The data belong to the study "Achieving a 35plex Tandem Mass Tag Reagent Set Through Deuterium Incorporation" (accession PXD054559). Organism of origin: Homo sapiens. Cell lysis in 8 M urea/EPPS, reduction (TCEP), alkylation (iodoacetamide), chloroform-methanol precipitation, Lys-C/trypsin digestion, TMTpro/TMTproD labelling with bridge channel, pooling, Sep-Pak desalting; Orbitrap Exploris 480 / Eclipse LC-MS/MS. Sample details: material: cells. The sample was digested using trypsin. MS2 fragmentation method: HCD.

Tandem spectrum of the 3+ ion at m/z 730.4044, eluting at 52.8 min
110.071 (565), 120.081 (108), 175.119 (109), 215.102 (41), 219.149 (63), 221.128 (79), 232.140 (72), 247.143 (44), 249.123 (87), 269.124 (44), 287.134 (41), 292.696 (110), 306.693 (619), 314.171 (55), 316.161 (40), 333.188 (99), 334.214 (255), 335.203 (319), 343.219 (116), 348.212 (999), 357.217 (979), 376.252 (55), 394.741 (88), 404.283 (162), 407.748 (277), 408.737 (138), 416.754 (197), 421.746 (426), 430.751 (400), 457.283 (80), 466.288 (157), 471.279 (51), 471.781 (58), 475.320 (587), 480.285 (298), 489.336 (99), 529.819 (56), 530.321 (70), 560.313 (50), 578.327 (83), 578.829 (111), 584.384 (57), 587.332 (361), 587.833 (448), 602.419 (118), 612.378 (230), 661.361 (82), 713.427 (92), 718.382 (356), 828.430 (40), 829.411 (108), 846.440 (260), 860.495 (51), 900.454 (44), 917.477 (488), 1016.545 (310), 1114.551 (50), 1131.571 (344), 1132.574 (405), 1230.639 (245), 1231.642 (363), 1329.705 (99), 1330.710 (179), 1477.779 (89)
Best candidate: (+304.21)-VAHTFVVDVAQGTQVTGR (prob. 99%)
Mods: a TMTpro tag on the N-terminus | Precursor error: -0.5 ppm | Backbone bonds with an ion: 16 of 17 | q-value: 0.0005 | From protein: Proliferation-associated protein 2G4 (PA2G4, Q9UQ80) | Precursor neutral mass: 2188.191 Da | Termini: one end was not made by the enzyme | Order not shown by the fragments: Q14-V15
Assignments:
110.071 565 Imm-H
120.081 108 Imm-F
175.119 109 y1+
215.102 41 internal VD
219.149 63 internal FV-CO
221.128 79 internal TF-CO
232.140 72 y2+
247.143 44 internal FV
249.123 87 internal TF
269.124 44 internal QGT-H2O
287.134 41 internal QGT
292.696 110 ?
306.693 619 b3++
314.171 55 internal VVD
316.161 40 y3-NH3+
333.188 99 y3+
334.214 255 ?
335.203 319 ?
343.219 116 ?
348.212 999 b4-H2O++
357.217 979 b4++
376.252 55 ?
394.741 88 ?
404.283 162 b1+
407.748 277 ?
408.737 138 ?
416.754 197 ?
421.746 426 b5-H2O++
430.751 400 b5++
457.283 80 ?
466.288 157 ?
471.279 51 b6-H2O++
471.781 58 b6-H2O++ 13C
475.320 587 b2+
480.285 298 b6++
489.336 99 ?
529.819 56 b7++
530.321 70 b7++ 13C
560.313 50 y5+
578.327 83 b8-H2O++
578.829 111 b8-H2O++ 13C
584.384 57 a3+
587.332 361 b8++
587.833 448 b8++ 13C
602.419 118 ?
612.378 230 b3+
661.361 82 y6+
713.427 92 b4+
718.382 356 y7+
828.430 40 y8-H2O+
829.411 108 y8-NH3+
846.440 260 y8+
860.495 51 b5+
900.454 44 y9-NH3+
917.477 488 y9+
1016.545 310 y10+
1114.551 50 y11-NH3+
1131.571 344 y11+
1132.574 405 y11+ 13C
1230.639 245 y12+
1231.642 363 y12+ 13C
1329.705 99 y13+
1330.710 179 ?
1477.779 89 ?